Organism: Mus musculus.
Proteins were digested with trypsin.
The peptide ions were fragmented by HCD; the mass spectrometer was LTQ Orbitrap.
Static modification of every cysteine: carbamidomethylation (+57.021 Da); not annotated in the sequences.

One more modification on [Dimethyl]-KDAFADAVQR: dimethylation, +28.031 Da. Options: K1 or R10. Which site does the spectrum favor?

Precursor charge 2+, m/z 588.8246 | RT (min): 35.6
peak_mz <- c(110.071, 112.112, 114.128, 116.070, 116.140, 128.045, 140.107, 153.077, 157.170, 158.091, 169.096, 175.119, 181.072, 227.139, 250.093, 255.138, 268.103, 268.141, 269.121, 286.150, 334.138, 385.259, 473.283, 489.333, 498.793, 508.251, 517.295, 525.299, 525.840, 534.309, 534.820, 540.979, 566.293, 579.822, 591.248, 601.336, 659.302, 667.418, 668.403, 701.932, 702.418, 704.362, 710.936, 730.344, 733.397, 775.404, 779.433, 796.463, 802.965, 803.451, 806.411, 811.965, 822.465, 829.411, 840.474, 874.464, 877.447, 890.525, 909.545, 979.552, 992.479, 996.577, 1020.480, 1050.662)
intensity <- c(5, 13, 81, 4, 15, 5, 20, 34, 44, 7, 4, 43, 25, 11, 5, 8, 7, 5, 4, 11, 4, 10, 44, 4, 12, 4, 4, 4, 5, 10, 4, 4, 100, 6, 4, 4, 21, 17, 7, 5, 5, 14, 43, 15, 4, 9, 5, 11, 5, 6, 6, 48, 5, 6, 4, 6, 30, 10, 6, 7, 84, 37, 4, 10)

The modification is located at K1, i.e. [Dimethyl]-K[Dimethyl]DAFADAVQR. Modification at K1 explains y1 at 175.119, y4 at 473.283 and y9 at 992.479; modification at R10 does not.

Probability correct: 0.90
Assignments: 157.170 -> a1, 158.091 -> y1-NH3, 175.119 -> y1, 286.150 -> y2-NH3, 334.138 -> int. DAF, 473.283 -> y4, 579.822 -> precursor-H2O^2, 704.362 -> b6, 775.404 -> b7, 806.411 -> y7, 874.464 -> b8, 877.447 -> y8, 992.479 -> y9